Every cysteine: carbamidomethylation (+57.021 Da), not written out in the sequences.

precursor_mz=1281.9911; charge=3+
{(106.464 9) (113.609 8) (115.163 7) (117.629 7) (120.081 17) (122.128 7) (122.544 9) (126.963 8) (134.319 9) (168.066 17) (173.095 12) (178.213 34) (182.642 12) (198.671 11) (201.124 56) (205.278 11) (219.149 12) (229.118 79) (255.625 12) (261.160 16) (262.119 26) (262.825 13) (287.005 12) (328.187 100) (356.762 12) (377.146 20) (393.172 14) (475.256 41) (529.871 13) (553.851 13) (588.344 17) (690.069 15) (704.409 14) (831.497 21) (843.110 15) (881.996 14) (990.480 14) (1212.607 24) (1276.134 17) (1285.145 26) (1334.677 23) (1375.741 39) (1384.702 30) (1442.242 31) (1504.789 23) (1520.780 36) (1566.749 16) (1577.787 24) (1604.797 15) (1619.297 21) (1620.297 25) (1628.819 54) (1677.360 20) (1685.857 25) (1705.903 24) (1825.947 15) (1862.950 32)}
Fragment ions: none
Proposed peptides: unknown
Neutral mass: 3842.951 Da

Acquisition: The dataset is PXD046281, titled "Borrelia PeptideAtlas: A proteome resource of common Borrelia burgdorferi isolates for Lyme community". Taxon: Borreliella burgdorferi. Experimental condition: run type: fraction series; strain: B31-5A4; extract: total proteome, high pH reversed-phase fractionation; fraction: fraction 10.